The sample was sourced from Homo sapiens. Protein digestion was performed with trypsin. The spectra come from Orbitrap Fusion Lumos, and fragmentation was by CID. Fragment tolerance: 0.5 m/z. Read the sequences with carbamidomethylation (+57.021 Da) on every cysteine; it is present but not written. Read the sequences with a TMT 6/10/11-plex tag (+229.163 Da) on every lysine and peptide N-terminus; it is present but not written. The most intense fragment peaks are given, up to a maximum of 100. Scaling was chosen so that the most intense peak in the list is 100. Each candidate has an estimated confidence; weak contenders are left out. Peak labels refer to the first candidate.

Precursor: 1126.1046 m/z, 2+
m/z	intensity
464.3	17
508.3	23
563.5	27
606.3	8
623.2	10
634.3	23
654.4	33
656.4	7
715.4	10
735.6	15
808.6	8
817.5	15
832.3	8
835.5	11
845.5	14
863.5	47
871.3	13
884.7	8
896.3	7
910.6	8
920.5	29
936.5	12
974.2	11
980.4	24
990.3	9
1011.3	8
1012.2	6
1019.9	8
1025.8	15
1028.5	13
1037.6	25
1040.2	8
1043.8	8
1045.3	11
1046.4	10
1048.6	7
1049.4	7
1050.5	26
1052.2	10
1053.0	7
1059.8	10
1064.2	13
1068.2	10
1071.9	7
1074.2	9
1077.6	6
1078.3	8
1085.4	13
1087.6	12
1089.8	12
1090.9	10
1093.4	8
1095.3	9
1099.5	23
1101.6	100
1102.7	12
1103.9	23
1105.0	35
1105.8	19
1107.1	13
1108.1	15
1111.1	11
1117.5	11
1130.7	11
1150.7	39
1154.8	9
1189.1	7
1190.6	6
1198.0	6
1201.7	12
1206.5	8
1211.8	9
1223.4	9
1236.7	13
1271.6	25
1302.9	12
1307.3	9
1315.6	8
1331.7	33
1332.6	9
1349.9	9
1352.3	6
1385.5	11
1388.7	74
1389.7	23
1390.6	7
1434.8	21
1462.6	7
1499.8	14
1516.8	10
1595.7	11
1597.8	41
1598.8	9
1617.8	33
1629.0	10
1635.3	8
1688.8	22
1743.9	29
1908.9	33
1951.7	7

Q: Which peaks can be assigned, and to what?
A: 464.3 is b2 | 508.3 is y3 | 606.3 is a4 | 623.2 is y4 | 634.3 is b4 | 835.5 is y6 or a6 | 845.5 is b6-18 | 863.5 is b6 | 920.5 is b7 | 936.5 is y7 | 1050.5 is y8 | 1130.7 is b9 | 1201.7 is b10 | 1315.6 is b11 | 1331.7 is y11 | 1332.6 is y11 13C | 1388.7 is y12 | 1389.7 is y12 13C | 1499.8 is y13-17 | 1516.8 is y13 | 1617.8 is y14 | 1629.0 is b14 | 1688.8 is y15 | 1743.9 is b15

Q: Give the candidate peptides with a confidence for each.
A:
1. AYVATQGPLANTVIDFWR (near certain)

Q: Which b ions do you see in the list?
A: b2, b4, b6, b7, b9, b10, b11, b14 and b15.

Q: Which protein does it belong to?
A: Tyrosine-protein phosphatase non-receptor type 12 (PTPN12, Q05209), residues 102 to 119.